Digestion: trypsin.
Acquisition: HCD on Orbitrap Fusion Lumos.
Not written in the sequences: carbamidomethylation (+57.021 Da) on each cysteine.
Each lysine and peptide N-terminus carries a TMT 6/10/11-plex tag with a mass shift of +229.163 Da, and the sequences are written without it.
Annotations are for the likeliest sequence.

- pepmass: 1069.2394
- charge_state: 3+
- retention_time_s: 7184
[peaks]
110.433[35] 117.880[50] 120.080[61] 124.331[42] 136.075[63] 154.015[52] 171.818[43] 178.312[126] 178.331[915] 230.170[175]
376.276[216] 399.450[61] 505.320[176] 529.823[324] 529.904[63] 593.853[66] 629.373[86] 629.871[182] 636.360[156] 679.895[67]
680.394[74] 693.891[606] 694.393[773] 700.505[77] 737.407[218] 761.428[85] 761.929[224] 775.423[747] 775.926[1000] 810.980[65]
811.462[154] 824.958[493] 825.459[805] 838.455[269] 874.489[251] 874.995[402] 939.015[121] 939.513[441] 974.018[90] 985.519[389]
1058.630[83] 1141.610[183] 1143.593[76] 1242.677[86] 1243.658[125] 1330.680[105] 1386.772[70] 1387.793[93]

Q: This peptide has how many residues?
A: 23 residues in total.

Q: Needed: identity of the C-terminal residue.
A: Lysine, symbol K.

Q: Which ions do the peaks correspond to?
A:
y1 +K 376.276
y2 +E 505.320
y3 +M 636.360
y4 +T 737.407
y5 +T 838.455
y6 +F 985.519
y8 +GV 1141.610
b2 +IK 700.505
b5 +WGD 1058.630
b5 2+ 529.823
b7 2+ +AG 593.853
b8 2+ +A 629.373
b9 +E 1386.772
b9 2+ 693.891
b10 2+ +Y 775.423
b11 2+ +V 824.958
b12 2+ +V 874.489
b13 2+ +E 939.015
b14-NH3 2+ 974.018
immonium F 120.080
immonium Y 136.075
tag ion 230.170
b9 2+ isotope 694.393
b10 2+ isotope 775.926
b11 2+ isotope 825.459
b12 2+ isotope 874.995

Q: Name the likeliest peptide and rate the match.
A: {"IKWGDAGAEYVVESTGVFTTMEK": "secure"}

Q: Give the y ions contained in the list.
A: y1, y2, y3, y4, y5, y6 and y8.

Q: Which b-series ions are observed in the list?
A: b2, b5, b7, b8, b9, b10, b11, b12 and b13.

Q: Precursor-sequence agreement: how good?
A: Against the calculated m/z of 1069.2401, the error is -0.7 ppm.

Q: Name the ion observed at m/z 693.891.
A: Assignment for m/z 693.891: b9 2+, i.e. the first 9 residues (IKWGDAGAE), charge 2+.